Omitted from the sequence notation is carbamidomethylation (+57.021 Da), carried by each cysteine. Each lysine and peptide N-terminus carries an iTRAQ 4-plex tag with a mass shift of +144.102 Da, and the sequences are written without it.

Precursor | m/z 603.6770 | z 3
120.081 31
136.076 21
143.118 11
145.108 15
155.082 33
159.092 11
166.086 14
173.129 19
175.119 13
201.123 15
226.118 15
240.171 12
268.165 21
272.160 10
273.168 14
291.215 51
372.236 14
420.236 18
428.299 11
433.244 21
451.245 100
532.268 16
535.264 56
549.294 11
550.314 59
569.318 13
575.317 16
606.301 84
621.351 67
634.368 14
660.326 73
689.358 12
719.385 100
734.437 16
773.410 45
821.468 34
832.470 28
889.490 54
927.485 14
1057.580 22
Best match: FGAN[+0.9840]AILGVSLAVCK
Conf.: confident
Other candidates: nothing close
Mods: deamidation on N4; Calculated monoisotopic mass: 1808.0110 Da; Share of listed intensity explained: 65%; Bond coverage: 12 of 14; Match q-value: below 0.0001; Observed mass: 1808.009 Da; Order not fixed by the main ion series: F1-A3
Labelled peaks: y1 at 291.215; y2 at 451.245; y3 at 550.314; y4 at 621.351; y5 at 734.437; y6 at 821.468; b3 at 420.236; b4 at 535.264; b5 at 606.301; b6 at 719.385; b7 at 832.470; b8 at 889.490; b10-H2O at 1057.580; internal SL-CO at 173.129; internal SL at 201.123; internal SLA at 272.160; immonium F at 120.081; tag ion at 145.108

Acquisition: The sample analysed here came from Mus musculus. The sample: material: sperm; itraq mix: Cmtm4 knockout and wild type. Proteins were digested with trypsin. Tandem mass spectra were obtained on Q Exactive.